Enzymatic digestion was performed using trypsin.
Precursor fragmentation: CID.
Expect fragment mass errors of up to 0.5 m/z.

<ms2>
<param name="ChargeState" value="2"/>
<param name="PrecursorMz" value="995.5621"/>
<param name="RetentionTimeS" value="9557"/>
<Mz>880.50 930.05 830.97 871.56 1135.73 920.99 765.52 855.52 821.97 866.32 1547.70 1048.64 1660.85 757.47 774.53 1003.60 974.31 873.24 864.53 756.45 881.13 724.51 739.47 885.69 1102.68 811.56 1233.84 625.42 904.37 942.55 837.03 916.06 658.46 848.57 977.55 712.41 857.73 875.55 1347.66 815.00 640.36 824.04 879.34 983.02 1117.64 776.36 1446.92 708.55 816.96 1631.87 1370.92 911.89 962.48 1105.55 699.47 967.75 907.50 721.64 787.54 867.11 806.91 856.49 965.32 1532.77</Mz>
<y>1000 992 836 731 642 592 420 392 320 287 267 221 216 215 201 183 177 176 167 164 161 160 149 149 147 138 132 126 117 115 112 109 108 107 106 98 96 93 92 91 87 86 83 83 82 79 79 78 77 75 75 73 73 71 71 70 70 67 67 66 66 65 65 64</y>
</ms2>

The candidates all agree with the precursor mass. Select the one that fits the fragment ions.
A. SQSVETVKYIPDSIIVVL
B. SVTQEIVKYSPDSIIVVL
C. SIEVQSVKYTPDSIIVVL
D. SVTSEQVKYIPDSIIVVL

Which one? B, SVTQEIVKYSPDSIIVVL. b and y ions with a match: 9 for A, 17 for B, 10 for C and 9 for D.

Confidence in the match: 0.99
Ions assigned: b16^2 = 880.50 | b17^2 = 930.05 | b15^2 = 830.97 | b10 = 1135.73 | y8 = 855.52 | b14 = 1547.70 | b9 = 1048.64 | b15 = 1660.85 | b7 = 757.47 | b14^2 = 774.53 | b7-18 = 739.47 | b8 = 885.69 | y11 = 1233.84 | y6-18 = 625.42 | y9 = 942.55 | b6 = 658.46 | b12 = 1347.66 | b6-18 = 640.36 | b10-18 = 1117.64 | y10 = 1105.55 | y8 M+1 = 856.49